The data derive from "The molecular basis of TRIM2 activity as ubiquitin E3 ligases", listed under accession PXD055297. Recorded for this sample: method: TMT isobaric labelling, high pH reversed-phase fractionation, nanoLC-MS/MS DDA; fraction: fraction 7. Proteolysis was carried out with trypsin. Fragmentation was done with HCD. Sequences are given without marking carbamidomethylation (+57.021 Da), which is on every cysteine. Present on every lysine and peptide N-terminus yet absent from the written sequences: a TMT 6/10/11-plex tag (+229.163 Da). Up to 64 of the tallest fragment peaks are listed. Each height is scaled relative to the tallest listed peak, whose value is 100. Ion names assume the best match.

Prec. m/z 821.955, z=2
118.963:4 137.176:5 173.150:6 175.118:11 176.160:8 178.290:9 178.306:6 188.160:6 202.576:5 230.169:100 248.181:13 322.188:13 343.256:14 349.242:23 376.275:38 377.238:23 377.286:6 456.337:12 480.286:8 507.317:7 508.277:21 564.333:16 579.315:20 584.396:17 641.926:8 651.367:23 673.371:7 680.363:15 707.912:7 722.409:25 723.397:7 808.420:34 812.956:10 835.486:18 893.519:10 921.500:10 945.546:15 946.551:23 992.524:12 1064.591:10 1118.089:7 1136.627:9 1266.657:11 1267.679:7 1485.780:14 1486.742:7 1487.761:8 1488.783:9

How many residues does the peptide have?
Its length is 11 residues.

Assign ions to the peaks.
376.275 y_1
507.317 y_2
564.333 y_3
651.367 y_4
722.409 y_5
835.486 y_6
1064.591 y_8
1266.657 y_10
377.238 b_1
508.277 b_2
579.315 b_3
680.363 b_4
808.420 b_5
921.500 b_6
945.546 y_7-H2O
349.242 a_1
480.286 a_2
812.956 p-H2O++
230.169 cleaved tag

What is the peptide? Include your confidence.
* FMATQIASGMK | 99%

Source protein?
Discoidin domain-containing receptor 2 (DDR2, Q16832, Homo sapiens), residues 689 to 699 (not unique: other genes encoding it, 1).

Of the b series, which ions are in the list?
b1, b2, b3, b4, b5 and b6.

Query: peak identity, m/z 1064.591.
m/z 1064.591 is assigned as y_8, that is, the last 8 residues (TQIASGMK), charge 1+.